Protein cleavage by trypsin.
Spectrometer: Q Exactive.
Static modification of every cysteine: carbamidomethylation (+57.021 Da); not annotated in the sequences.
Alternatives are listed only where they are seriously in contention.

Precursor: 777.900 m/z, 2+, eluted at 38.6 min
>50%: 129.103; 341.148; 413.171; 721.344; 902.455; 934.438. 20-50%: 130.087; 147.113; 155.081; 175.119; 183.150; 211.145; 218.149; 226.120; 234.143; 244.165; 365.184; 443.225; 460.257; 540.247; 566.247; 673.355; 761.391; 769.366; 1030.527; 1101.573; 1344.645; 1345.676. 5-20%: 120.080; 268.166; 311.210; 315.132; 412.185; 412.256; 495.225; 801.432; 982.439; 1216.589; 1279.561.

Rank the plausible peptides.
IPGADAQTQNVNQAK
Probability: 99%

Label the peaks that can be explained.
129.103: y1-H2O+, 130.087: y1-NH3+, 147.113: y1+, 155.081: int. PG, 183.150: a2+, 211.145: b2+, 218.149: y2+, 226.120: int. PGA, 268.166: b3+, 315.132: int. DAQ, 341.148: int. PGAD, 412.185: int. PGADA, 443.225: y4-NH3+, 460.257: y4+, 673.355: y6+, 721.344: y14++, 801.432: y7+, 902.455: y8+, 1030.527: y9+, 1101.573: y10+, 1216.589: y11+, 1344.645: y13+